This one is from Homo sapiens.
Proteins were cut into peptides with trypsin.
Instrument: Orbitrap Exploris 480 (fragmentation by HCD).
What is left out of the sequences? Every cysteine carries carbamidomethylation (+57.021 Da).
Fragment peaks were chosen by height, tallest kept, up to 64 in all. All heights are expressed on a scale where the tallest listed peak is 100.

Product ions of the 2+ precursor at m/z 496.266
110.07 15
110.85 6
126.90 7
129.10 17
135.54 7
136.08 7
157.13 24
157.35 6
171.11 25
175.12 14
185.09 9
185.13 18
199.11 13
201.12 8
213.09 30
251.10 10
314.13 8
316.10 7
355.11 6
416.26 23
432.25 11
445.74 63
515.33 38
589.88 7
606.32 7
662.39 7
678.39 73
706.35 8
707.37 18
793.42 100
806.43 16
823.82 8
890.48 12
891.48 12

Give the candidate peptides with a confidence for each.
1. TPDYVQIR - 99%

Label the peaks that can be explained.
y6 at 793.42 | y5 at 678.39 | y7(2+) at 445.74 | y4 at 515.33 | internal-PD at 213.09 | a2 at 171.11 | y3 at 416.26 | y1 at 175.12 | b2 at 199.11 | y7 isotope at 891.48 | y7 at 890.48 | internal-PD-CO at 185.09 | b3 at 314.13 | Imm-Y at 136.08

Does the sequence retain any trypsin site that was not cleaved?
No missed sites.

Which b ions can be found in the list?
b2 and b3.

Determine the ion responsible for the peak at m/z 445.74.
m/z 445.74 is y7(2+): the last 7 residues (PDYVQIR), charge 2+.